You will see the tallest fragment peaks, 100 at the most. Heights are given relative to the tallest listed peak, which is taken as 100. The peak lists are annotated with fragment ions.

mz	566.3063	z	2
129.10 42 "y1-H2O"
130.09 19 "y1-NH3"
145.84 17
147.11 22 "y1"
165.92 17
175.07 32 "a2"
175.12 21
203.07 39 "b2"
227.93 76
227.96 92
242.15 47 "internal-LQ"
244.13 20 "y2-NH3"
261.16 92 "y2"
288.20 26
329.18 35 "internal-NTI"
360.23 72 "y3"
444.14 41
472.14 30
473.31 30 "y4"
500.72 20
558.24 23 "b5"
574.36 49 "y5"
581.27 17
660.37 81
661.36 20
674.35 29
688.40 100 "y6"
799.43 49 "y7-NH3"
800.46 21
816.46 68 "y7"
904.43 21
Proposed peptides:
- SDLQNTIVNK (99%)
Formula: C47H82N14O18 | Intensity explained: 58% | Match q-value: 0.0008 | Precursor neutral mass: 1130.598 Da | Specificity: one end was not made by the enzyme | Residues the ladder does not order: S1-D2

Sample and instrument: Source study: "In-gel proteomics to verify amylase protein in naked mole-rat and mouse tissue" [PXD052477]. Organisms in this study: Mus musculus and Heterocephalus glaber. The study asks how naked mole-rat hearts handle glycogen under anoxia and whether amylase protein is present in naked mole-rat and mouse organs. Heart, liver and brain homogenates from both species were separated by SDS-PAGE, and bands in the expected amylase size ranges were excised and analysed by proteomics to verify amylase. Conditions of this sample: extract: in-gel tryptic digest. Peptides were generated by digestion with trypsin. The measurements used Orbitrap Exploris 480 as the mass spectrometer and HCD for fragmentation.